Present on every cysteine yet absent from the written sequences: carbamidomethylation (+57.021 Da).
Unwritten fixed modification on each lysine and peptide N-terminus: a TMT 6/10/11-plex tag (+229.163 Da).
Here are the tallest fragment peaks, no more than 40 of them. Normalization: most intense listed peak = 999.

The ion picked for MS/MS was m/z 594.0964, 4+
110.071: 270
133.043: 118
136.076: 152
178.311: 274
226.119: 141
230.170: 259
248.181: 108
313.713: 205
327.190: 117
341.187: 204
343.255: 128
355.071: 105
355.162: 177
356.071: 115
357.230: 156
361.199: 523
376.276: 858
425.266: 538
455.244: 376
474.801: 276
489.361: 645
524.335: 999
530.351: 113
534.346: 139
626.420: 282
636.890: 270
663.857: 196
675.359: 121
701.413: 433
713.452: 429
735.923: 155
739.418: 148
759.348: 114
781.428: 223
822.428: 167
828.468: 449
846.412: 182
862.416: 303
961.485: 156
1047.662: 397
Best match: KFDVVPQECVSHIK
Estimated confidence: near certain
Also possible: none in contention
Modified residues: only the fixed ones
Elemental formula: C99[13C]12H180N23[15N]3O28S
Calculated monoisotopic mass: 2372.3495 Da
Intensity explained: 62%
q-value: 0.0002
Protein match: (thale cress) hypothetical protein (AXX17_At1g03340, A0A178WEF3)
Location: 69-82
Taxon: Arabidopsis thaliana
Fragment matches:
376.28,y1
489.36,y2
626.42,y3
313.71,y3^2+
713.45,y4
357.23,y4^2+
663.86,y9^2+
425.27,b3^2+
474.80,b4^2+
1047.66,b5
524.34,b5^2+
636.89,b7^2+
701.41,b8^2+
781.43,b9^2+
226.12,PQ internal
355.16,PQE internal
110.07,H immonium
133.04,C(cam) immonium
230.17,cleaved tag

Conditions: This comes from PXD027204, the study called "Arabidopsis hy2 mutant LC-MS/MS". Organism(s): Arabidopsis thaliana. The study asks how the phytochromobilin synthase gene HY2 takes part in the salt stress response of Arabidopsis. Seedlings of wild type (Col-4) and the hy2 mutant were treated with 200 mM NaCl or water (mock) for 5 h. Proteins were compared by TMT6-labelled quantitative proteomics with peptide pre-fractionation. Conditions of this sample: strain: Col-4; material: seedlings; genotype: wild type; medium: half-strength Murashige and Skoog, 1% sucrose, agar; fraction: 5. Proteolysis: trypsin. MS instrument: Orbitrap Fusion Lumos | fragmentation: HCD.